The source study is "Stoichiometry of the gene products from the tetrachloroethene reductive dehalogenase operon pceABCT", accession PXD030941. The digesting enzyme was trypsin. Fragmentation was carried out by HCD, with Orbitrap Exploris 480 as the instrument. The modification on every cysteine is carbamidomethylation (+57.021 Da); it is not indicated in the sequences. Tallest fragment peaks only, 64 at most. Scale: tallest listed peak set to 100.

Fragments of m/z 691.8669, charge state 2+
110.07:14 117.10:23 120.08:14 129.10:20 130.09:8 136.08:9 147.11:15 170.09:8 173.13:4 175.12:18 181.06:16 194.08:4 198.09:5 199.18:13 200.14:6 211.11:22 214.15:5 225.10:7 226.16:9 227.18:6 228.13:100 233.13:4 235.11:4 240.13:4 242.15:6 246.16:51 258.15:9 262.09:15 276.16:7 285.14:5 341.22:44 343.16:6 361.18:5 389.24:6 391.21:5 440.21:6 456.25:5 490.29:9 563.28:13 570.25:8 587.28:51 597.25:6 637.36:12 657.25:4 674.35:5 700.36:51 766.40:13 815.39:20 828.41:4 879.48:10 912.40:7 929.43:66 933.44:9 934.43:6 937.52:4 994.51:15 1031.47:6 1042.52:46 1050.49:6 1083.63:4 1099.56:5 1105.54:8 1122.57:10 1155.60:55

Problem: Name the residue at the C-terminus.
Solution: Arginine [R].

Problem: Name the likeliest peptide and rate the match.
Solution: VQLINDLPEDAR [0.99]

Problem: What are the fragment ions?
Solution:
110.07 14 n/a
117.10 23 n/a
120.08 14 n/a
129.10 20 n/a
130.09 8 n/a
136.08 9 n/a
147.11 15 n/a
170.09 8 n/a
173.13 4 n/a
175.12 18 y1
181.06 16 n/a
194.08 4 n/a
198.09 5 n/a
199.18 13 internal-LI-CO
200.14 6 a2
211.11 22 b2-NH3
214.15 5 internal-QL-CO
225.10 7 n/a
226.16 9 n/a
227.18 6 internal-LI
228.13 100 b2
233.13 4 n/a
235.11 4 n/a
240.13 4 n/a
242.15 6 internal-QL
246.16 51 y2
258.15 9 n/a
262.09 15 n/a
276.16 7 n/a
285.14 5 n/a
341.22 44 b3
343.16 6 internal-IND
361.18 5 y3
389.24 6 n/a
391.21 5 n/a
440.21 6 n/a
456.25 5 internal-LIND
490.29 9 n/a
563.28 13 n/a
570.25 8 y5-NH3
587.28 51 y5
597.25 6 n/a
637.36 12 n/a
657.25 4 n/a
674.35 5 n/a
700.36 51 y6
766.40 13 n/a
815.39 20 y7
828.41 4 n/a
879.48 10 n/a
912.40 7 y8-NH3
929.43 66 y8
933.44 9 n/a
934.43 6 n/a
937.52 4 n/a
994.51 15 n/a
1031.47 6 n/a
1042.52 46 y9
1050.49 6 n/a
1083.63 4 n/a
1099.56 5 n/a
1105.54 8 n/a
1122.57 10 n/a
1155.60 55 y10

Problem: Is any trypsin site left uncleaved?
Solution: No.

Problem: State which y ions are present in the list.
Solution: y1, y2, y3, y5, y6, y7, y8, y9 and y10.

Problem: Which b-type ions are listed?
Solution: b2 and b3.

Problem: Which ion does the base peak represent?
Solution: The peak at m/z 228.13 comes from b2, that is, the first 2 residues (VQ), charge 1+.